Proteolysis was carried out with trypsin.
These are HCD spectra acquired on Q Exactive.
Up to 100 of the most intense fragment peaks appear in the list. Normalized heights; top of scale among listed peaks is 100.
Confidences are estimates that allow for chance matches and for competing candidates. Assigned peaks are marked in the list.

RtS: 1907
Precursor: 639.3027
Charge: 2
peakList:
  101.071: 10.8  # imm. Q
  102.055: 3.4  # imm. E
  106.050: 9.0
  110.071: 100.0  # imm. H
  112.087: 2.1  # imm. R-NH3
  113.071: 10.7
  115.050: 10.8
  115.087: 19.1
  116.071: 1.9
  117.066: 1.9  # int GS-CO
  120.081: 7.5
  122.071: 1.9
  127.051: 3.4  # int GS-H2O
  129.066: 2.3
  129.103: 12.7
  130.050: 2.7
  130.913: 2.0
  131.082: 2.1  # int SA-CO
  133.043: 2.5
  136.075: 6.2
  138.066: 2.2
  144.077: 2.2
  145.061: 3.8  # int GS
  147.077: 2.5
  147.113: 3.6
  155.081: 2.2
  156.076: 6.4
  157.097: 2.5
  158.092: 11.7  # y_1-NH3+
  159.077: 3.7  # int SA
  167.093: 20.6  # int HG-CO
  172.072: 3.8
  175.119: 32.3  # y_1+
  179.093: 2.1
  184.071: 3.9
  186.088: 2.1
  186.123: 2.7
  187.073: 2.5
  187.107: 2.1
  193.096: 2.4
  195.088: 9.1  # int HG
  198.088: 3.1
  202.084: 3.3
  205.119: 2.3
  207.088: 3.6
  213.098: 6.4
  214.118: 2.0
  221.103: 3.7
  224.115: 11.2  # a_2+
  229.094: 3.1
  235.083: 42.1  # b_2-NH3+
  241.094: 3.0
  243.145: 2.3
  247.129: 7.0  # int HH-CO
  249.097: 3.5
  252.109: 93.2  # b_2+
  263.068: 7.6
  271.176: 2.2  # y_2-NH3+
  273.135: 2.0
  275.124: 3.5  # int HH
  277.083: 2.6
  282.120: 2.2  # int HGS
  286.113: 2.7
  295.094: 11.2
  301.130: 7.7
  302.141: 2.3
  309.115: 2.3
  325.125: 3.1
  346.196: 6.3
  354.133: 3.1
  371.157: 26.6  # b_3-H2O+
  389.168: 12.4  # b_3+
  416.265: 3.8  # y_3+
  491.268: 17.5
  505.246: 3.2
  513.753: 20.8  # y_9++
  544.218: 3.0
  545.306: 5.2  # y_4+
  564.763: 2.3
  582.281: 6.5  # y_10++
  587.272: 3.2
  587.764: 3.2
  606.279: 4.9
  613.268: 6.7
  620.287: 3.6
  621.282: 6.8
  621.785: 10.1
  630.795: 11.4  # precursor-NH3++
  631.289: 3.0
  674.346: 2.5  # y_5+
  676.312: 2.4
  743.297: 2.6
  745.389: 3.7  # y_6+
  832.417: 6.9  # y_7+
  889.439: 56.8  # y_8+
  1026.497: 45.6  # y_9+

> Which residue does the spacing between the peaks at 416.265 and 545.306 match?
A residue mass of 129.043, that of glutamate (E), matches the observed gap of 129.041.

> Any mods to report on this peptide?
Yes. The peptide carries the following: deamidation on Q7.

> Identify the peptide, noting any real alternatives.
NHHGSAQ(deam)EQLR
How sure: 99%